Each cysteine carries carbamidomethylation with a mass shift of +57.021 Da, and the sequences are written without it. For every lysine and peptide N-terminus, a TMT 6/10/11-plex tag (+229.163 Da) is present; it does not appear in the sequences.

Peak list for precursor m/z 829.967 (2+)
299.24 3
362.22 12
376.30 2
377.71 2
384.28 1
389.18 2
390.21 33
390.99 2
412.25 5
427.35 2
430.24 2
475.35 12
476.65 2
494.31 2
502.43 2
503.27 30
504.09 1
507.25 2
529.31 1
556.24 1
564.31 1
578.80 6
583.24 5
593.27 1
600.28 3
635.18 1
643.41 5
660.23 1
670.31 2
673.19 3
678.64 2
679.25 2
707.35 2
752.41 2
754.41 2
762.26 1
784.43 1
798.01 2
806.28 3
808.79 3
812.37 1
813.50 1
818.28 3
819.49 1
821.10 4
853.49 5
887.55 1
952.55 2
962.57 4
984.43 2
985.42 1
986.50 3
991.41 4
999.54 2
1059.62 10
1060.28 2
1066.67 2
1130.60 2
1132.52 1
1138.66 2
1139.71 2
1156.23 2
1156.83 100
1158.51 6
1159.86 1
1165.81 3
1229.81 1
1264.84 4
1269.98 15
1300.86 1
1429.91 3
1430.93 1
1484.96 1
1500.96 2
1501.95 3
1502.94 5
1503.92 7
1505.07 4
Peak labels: 1156.83 = y11; 390.21 = b1; 503.27 = b2; 1269.98 = y12; 475.35 = a2; 362.22 = a1; 1059.62 = y10; 578.80 = y11++; 853.49 = b6; 821.10 = precursor-H2O++; 962.57 = y9; 1264.84 = b10; 1165.81 = b9; 600.28 = b3; 1138.66 = y11-H2O; 754.41 = b5; 952.55 = b7; 1066.67 = b8; 494.31 = y4; 679.25 = b4-H2O; 504.09 = b2 M+1
First choice: CLPPGVVNVVYGR
Confidence: 99%
PTMs: only the fixed ones; Elemental formula: C72[13C]4H124N19[15N]O19S; Theoretical neutral mass: 1657.9177 Da; Share of listed intensity explained: 67%; Bonds covered: 10 of 12; Precursor neutral mass: 1657.919 Da; Residues whose order the peaks leave open: Y11-R13

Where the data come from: The sample material stems from Paratrimastix pyriformis. Conditions of this sample: material: cells; tmt channels: differential centrifugation subcellular fractions (LOPIT). The proteins underwent trypsin digestion. Acquired on Orbitrap Fusion with CID. The fragment scans are low resolution (about ±0.5 m/z).